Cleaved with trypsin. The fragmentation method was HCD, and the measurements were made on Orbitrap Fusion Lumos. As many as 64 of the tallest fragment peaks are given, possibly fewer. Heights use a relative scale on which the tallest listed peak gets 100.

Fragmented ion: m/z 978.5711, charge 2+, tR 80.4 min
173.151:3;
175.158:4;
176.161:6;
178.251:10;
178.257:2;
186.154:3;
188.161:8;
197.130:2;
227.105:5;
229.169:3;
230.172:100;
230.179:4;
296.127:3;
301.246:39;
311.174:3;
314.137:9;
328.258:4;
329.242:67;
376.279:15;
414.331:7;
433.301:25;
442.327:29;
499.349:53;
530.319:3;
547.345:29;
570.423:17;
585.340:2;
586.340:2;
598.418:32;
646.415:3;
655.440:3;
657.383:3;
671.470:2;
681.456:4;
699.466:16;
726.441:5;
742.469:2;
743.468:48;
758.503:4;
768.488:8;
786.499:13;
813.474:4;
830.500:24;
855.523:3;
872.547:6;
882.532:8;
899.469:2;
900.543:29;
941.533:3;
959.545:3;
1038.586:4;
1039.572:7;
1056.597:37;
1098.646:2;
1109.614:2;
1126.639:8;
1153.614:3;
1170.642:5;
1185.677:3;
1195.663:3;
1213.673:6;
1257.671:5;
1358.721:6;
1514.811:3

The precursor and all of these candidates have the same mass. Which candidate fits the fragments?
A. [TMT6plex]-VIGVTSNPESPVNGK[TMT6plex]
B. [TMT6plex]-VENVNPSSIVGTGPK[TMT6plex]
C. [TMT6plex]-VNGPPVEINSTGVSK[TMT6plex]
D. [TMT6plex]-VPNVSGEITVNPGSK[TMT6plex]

A ([TMT6plex]-VIGVTSNPESPVNGK[TMT6plex]).

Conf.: 0.99
Annotated peaks: cleaved tag (230.172) | b1 (329.242) | b3 (499.349) | y5 (743.468) | a1 (301.246) | y8 (1056.597) | b4 (598.418) | y3 (547.345) | b7 (900.543) | b2 (442.327) | y2 (433.301) | y6 (830.500) | a4 (570.423) | b5 (699.466) | y1 (376.279) | b6 (786.499) | int(PES) (314.137) | b7-H2O (882.532) | b6-H2O (768.488) | b9 (1126.639) | a2 (414.331) | y8-NH3 (1039.572) | a7 (872.547) | b10 (1213.673) | y11 (1358.721) | int(PE) (227.105) | y9 (1170.642) | y5-NH3 (726.441) | y10 (1257.671) | y6-NH3 (813.474) | a6 (758.503) | b5-H2O (681.456) | y8-H2O (1038.586) | y4 (646.415) | y7 (959.545) | int(PVN) (311.174) | y13 (1514.811) | y3-NH3 (530.319) | y7-H2O (941.533) | y9-NH3 (1153.614) | int(PES-H2O) (296.127) | a10 (1185.677) | b10-H2O (1195.663) | a5 (671.470) | b9-NH3 (1109.614) | a9 (1098.646) | int(PV) (197.130)